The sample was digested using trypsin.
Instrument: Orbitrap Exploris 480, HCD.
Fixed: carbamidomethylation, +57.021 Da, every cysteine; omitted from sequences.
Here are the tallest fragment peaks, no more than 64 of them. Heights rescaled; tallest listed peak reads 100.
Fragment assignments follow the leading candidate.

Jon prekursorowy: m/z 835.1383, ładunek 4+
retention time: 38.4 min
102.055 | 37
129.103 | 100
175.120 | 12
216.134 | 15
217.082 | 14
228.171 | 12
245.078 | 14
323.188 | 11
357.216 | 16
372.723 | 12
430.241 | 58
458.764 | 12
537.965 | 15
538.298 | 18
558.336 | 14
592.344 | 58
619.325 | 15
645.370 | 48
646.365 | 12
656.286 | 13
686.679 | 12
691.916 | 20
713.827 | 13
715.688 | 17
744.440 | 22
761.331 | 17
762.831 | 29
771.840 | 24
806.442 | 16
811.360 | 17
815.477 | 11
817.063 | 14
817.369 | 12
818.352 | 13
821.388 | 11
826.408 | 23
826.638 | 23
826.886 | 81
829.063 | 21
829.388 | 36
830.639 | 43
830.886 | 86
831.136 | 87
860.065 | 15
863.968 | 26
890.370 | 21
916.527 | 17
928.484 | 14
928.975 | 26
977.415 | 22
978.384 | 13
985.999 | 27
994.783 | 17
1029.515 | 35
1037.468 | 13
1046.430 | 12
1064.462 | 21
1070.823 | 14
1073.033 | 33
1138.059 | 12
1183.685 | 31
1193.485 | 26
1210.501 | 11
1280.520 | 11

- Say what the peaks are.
  102.055 [immonium E]; 175.120 [y1]; 216.134 [internal SK]; 217.082 [internal ES]; 228.171 [b2]; 245.078 [internal DE]; 323.188 [y6²⁺]; 357.216 [b3]; 372.723 [y7²⁺]; 430.241 [y4]; 458.764 [y9²⁺]; 537.965 [y16³⁺]; 538.298 [y16³⁺+i]; 558.336 [y5]; 592.344 [y12²⁺]; 619.325 [y18³⁺]; 645.370 [y6]; 686.679 [y20³⁺]; 691.916 [y14²⁺]; 715.688 [y21³⁺]; 744.440 [y7]; 761.331 [b7]; 806.442 [y16²⁺]; 815.477 [y8]; 830.639 [p-H2O⁴⁺]; 830.886 [p-NH3⁴⁺]; 831.136 [p-NH3⁴⁺+i]; 863.968 [y17²⁺]; 890.370 [b8]; 916.527 [y9]; 928.484 [y18²⁺]; 977.415 [b9]; 985.999 [y19²⁺]; 1029.515 [y20²⁺]; 1037.468 [y30³⁺]; 1046.430 [b10-H2O]; 1073.033 [y21²⁺]; 1183.685 [y12]; 1193.485 [b11]; 1280.520 [b12]

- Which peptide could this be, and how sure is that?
  KVESSDDESSESSDEDNDAKPAVTAVSKPSAR (0.99)